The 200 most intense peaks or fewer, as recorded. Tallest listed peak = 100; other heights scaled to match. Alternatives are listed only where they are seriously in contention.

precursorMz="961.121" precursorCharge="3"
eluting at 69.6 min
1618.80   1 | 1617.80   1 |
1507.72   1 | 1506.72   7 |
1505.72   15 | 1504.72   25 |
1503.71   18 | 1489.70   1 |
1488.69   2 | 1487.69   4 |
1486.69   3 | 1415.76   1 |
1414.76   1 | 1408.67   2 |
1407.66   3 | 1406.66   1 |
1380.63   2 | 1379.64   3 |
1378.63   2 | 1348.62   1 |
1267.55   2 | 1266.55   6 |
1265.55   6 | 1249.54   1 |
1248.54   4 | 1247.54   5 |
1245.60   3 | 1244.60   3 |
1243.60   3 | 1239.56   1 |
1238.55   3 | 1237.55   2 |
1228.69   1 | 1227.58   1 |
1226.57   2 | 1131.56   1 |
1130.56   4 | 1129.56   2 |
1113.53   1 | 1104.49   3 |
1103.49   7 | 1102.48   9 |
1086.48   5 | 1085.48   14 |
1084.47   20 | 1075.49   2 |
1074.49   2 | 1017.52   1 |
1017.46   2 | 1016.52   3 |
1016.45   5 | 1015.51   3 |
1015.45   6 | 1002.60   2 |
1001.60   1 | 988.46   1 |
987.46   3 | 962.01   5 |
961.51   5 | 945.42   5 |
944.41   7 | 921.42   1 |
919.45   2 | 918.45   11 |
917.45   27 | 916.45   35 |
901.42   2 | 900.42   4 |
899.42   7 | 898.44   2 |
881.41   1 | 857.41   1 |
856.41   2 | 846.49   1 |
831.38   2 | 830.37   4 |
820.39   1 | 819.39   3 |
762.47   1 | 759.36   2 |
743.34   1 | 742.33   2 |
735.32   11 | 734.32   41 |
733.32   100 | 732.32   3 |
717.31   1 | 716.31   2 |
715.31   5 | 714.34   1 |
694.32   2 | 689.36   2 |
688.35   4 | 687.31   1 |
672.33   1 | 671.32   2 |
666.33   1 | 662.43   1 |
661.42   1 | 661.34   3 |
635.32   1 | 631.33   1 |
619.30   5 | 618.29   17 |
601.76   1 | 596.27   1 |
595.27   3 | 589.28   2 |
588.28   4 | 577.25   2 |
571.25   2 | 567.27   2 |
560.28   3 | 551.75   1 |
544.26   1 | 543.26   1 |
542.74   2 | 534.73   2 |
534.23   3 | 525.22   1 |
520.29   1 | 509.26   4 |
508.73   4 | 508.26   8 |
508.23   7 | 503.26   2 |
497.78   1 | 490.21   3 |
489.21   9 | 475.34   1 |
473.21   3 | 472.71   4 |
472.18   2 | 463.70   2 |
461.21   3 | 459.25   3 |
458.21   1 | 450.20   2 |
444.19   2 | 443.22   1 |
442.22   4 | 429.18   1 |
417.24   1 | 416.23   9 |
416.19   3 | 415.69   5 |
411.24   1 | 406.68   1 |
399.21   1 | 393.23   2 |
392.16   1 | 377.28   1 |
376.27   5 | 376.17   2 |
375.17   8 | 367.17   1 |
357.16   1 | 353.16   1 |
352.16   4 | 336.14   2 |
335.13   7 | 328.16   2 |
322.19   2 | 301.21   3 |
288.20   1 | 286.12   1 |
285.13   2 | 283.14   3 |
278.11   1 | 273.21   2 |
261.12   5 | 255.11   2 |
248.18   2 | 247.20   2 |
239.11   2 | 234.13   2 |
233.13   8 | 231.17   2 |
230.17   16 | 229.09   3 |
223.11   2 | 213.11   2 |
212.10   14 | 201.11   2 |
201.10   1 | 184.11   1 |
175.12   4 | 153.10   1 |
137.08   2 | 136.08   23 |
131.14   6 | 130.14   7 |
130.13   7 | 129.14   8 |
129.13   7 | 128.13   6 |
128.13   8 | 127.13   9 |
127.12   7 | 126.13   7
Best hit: [TMT6plex]-ADSDDPNASYIPYNNVPMGATHFR, 0.99
Modified residues: a TMT 6/10/11-plex tag on the N-terminus
Elemental formula: C123[13C]4H186N33[15N]O41S
Explained intensity: 82%
Measured neutral mass: 2880.341 Da
Interpreted peaks: 126.13 -> reporter, 127.12 -> reporter, 127.13 -> reporter, 128.13 -> reporter, 128.13 -> reporter, 129.13 -> reporter, 129.14 -> reporter, 130.13 -> reporter, 130.14 -> reporter, 131.14 -> reporter, 136.08 -> Imm-Y, 137.08 -> Imm-Y iso1, 175.12 -> y1, 184.11 -> internal-PN-CO, 201.10 -> internal-NN-CO, 212.10 -> internal-PN, 213.11 -> internal-PN iso1, 229.09 -> internal-NN, 230.17 -> tag ion, 231.17 -> tag ion iso1, 233.13 -> internal-PY-CO, 234.13 -> internal-PY-CO iso1, 239.11 -> internal-TH, 261.12 -> internal-PY, 273.21 -> a1, 278.11 -> internal-YN, 283.14 -> internal-PNA, 285.13 -> internal-HF, 286.12 -> internal-PMG, 301.21 -> b1, 322.19 -> y2, 328.16 -> internal-NNV, 357.16 -> internal-PMGA, 367.17 -> internal-GATH, 375.17 -> internal-PYN, 376.17 -> internal-PYN iso1, 392.16 -> internal-YNN, 416.23 -> b2, 417.24 -> b2 iso1, 442.22 -> y3-NH3, 443.22 -> y3-NH3 iso1, 458.21 -> internal-PMGAT, 459.25 -> y3, 489.21 -> internal-PYNN, 490.21 -> internal-PYNN iso1, 503.26 -> b3, 508.26 -> y9++, 588.28 -> internal-PYNNV, 589.28 -> internal-PYNNV iso1, 595.27 -> internal-PMGATH, 596.27 -> internal-PMGATH iso1, 618.29 -> b4, 619.30 -> b4 iso1, 631.33 -> y5, 671.32 -> y6-NH3, 672.33 -> y6-NH3 iso1, 688.35 -> y6, 689.36 -> y6 iso1, 715.31 -> b5-H2O, 716.31 -> b5-H2O iso1, 717.31 -> b5-H2O iso2, 733.32 -> b5, 734.32 -> b5 iso1, 735.32 -> b5 iso2, 819.39 -> y7, 820.39 -> y7 iso1, 830.37 -> b6, 831.38 -> b6 iso1, 898.44 -> y8-H2O, 899.42 -> y8-NH3, 900.42 -> y8-NH3 iso1, 901.42 -> y8-NH3 iso2, 916.45 -> y8, 917.45 -> y8 iso1, 918.45 -> y8 iso2, 919.45 -> y8 iso3, 944.41 -> b7, 945.42 -> b7 iso1, 987.46 -> a8, 988.46 -> a8 iso1, 1015.45 -> b8, 1015.51 -> y9, 1016.45 -> b8 iso1, 1016.52 -> y9 iso1, 1017.46 -> b8 iso2, 1017.52 -> y9 iso2, 1074.49 -> a9, 1075.49 -> a9 iso1, 1084.47 -> b9-H2O, 1085.48 -> b9-H2O iso1, 1086.48 -> b9-H2O iso2, 1102.48 -> b9, 1103.49 -> b9 iso1, 1104.49 -> b9 iso2, 1129.56 -> y10, 1226.57 -> y11-NH3, 1227.58 -> y11-NH3 iso1, 1237.55 -> a10, 1238.55 -> a10 iso1, 1239.56 -> a10 iso2, 1243.60 -> y11, 1244.60 -> y11 iso1, 1245.60 -> y11 iso2, 1247.54 -> b10-H2O, 1248.54 -> b10-H2O iso1, 1249.54 -> b10-H2O iso2, 1265.55 -> b10, 1266.55 -> b10 iso1, 1267.55 -> b10 iso2, 1378.63 -> b11, 1379.64 -> b11 iso1, 1380.63 -> b11 iso2, 1406.66 -> y12, 1486.69 -> y13-NH3, 1487.69 -> y13-NH3 iso1, 1488.69 -> y13-NH3 iso2, 1489.70 -> y13-NH3 iso3, 1503.71 -> y13, 1504.72 -> y13 iso1, 1505.72 -> y13 iso2, 1506.72 -> y13 iso3
Further peaks fit a co-eluting peptide: [TMT6plex]-YDGEPEPAATWVK[TMT6plex] (2+, m/z 961.01): 376.27 -> y1, 475.34 -> y2, 661.42 -> y3, 694.32 -> b4, 762.47 -> y4, 1001.60 -> y7

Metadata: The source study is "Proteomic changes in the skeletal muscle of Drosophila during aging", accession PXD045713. Sample origin: Drosophila melanogaster. The study asks how the skeletal muscle proteome of Drosophila changes with age, as part of work on the ubiquitin-conjugating enzyme UBE2D/eff in proteostasis. Thoraces from young (1-week) and old (8-week) male w1118 flies (5 biological replicates each) were TMT-labelled, pooled and fractionated, so every run holds all samples. Cleaved with trypsin. Note that the data were acquired on Orbitrap Fusion with HCD fragmentation.